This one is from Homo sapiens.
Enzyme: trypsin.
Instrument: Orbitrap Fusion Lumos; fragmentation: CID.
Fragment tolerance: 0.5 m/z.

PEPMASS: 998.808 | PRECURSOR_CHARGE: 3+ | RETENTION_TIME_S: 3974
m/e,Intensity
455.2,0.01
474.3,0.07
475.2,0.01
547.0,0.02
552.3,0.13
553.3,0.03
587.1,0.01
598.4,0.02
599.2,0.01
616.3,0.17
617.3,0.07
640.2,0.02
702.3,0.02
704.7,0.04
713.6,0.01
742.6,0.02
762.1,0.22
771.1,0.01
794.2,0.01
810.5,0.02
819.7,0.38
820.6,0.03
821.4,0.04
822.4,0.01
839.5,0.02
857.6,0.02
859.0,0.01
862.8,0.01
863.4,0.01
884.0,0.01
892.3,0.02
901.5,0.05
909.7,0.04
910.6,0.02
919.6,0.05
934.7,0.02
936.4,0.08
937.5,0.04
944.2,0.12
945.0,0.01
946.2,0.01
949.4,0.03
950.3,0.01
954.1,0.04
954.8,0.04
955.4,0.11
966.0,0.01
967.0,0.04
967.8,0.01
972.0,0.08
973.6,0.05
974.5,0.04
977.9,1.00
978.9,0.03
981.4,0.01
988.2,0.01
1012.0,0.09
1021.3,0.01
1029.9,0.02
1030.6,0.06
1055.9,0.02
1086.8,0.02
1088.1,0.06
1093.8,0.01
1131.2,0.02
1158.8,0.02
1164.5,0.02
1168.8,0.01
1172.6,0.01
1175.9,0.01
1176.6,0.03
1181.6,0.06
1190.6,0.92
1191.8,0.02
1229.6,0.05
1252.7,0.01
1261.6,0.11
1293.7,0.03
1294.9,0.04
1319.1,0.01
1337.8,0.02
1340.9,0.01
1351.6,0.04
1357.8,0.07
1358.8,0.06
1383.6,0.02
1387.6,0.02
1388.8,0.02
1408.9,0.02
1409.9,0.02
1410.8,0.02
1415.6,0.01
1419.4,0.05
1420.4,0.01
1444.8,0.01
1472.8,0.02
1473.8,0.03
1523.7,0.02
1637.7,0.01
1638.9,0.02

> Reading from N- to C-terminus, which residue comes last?
Residue: methionine (M).

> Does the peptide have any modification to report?
Yes. The peptide carries the following: a TMT 6/10/11-plex tag on the N-terminus, a TMT 6/10/11-plex tag on K17 and oxidation on M22.

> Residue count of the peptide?
It has 22 residues.

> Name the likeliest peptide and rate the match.
(+229.16)-EDSMEDRGEEDDSLAIK(+229.16)PPQQM(+15.99)
Match probability: 98%

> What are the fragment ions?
{"y5": 616.3, "y6": 973.6, "y10": 1357.8, "y11": 1472.8, "b2": 474.3, "b5": 821.4, "b6": 936.4, "b7²⁺": 547.0, "b11²⁺": 762.1, "b12²⁺": 819.7, "b14²⁺": 919.6, "b17²⁺": 1190.6, "b21³⁺": 944.2, "b9-NH3 or y20²⁺": 1261.6, "b2+i": 475.2, "y5+i": 617.3, "b5+i": 822.4, "b6+i": 937.5, "y10+i": 1358.8}

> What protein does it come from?
Cyclin-dependent kinase 11A (CDK11A, Q9UQ88), residues 70 to 91 (other genes whose proteins hold it: 1).

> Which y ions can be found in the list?
y5, y6, y10 and y11.

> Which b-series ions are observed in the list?
b2, b5, b6, b7, b11, b12, b14, b17 and b21.